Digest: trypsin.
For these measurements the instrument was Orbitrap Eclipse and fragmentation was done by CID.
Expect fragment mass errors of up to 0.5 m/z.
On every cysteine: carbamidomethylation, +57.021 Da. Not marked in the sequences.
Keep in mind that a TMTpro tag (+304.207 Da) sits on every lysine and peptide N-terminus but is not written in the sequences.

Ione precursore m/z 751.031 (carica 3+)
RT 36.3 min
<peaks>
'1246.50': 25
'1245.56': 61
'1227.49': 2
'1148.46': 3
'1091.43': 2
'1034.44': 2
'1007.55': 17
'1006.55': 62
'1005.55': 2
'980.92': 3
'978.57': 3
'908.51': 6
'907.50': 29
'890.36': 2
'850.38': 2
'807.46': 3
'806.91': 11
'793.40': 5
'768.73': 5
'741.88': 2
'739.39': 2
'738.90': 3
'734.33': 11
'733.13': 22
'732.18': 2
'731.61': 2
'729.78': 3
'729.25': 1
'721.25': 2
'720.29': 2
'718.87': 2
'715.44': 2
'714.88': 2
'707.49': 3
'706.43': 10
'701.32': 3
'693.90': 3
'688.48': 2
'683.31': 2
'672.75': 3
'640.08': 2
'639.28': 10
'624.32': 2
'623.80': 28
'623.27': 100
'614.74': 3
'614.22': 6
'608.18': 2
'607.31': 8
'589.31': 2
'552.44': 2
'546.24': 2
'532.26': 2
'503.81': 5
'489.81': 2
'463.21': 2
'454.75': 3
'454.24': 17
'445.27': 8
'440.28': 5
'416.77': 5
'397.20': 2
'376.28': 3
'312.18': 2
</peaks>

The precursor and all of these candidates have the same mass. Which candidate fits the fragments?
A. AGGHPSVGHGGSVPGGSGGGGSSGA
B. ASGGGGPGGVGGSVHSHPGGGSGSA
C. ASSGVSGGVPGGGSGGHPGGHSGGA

C fits best. Matches (b and y ions) = 5 for A, 6 for B and 23 for C.

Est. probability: 0.99
Peak labels: 639.28 [y8]; 1034.44 [y13]; 1091.43 [y14]; 1148.46 [y15]; 1245.56 [y16]; 623.27 [y16^2]; 376.28 [b1]; 607.31 [b4]; 706.43 [b5]; 793.40 [b6]; 850.38 [b7]; 907.50 [b8]; 454.24 [b8^2]; 1006.55 [b9]; 806.91 [b17^2]; 980.92 [b21^2]; 1227.49 [y16-H2O]; 445.27 [b2-H2O]; 532.26 [b3-H2O]; 978.57 [a9]; 608.18 [b4 isotope]; 640.08 [y8 isotope]; 707.49 [b5 isotope]; 908.51 [b8 isotope]; 1007.55 [b9 isotope]; 1246.50 [y16 isotope]